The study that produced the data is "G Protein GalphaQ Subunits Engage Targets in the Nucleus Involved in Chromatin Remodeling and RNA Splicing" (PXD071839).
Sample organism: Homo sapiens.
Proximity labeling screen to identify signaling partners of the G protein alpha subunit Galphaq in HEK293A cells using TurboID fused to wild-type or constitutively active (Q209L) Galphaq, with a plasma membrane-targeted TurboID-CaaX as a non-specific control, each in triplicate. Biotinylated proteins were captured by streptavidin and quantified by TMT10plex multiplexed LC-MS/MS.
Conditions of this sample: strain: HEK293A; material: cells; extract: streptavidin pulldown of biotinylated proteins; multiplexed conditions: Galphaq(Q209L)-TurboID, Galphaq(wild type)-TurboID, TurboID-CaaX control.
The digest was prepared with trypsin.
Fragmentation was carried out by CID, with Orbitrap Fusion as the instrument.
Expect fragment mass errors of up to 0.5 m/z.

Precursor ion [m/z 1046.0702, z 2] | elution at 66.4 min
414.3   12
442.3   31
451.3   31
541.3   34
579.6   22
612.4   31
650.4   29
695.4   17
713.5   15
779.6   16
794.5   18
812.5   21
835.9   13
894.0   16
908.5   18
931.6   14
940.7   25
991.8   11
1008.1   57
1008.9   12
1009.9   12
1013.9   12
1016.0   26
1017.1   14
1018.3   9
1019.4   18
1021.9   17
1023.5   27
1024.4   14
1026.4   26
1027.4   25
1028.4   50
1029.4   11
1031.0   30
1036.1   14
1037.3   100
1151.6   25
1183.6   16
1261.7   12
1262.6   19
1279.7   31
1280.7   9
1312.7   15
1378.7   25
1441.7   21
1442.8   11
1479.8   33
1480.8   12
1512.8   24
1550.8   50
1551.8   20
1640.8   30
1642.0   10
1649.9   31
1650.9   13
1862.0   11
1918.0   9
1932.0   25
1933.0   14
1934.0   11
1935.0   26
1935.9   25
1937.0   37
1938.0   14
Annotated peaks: {"a1": 414.3, "b1": 442.3, "y1": 451.3, "b2": 541.3, "b3": 612.4, "y3": 650.4, "b4-H2O": 695.4, "b4": 713.5, "y4": 779.6, "b5-H2O": 794.5, "b5": 812.5, "y5": 908.5, "b6": 940.7, "precursor-H2O++": 1037.3, "y7": 1151.6, "b8": 1183.6, "y8-H2O": 1261.7, "y8-NH3": 1262.6, "y8": 1279.7, "y8 isotope": 1280.7, "b9": 1312.7, "y9": 1378.7, "b10": 1441.7, "b10 isotope": 1442.8, "y10": 1479.8, "y10 isotope": 1480.8, "b11": 1512.8, "y11": 1550.8, "y11 isotope": 1551.8, "b12": 1640.8, "b12 isotope": 1642.0, "y12": 1649.9, "y12 isotope": 1650.9}
Best candidate: [+304.2071]-HVATVQNEEEAQK[+304.2071]
Certainty: 0.99
Next best: none
Mods: a TMTpro tag on the N-terminus and a TMTpro tag on K13 | Elemental formula: C77[13C]14H149N21[15N]4O30 | Calculated mass: 2090.1253 Da | Precursor error: +0.2 ppm | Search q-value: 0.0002 | Protein: Uncharacterized protein C1orf21 (C1orf21, Q9H246) | Precursor neutral mass: 2090.126 Da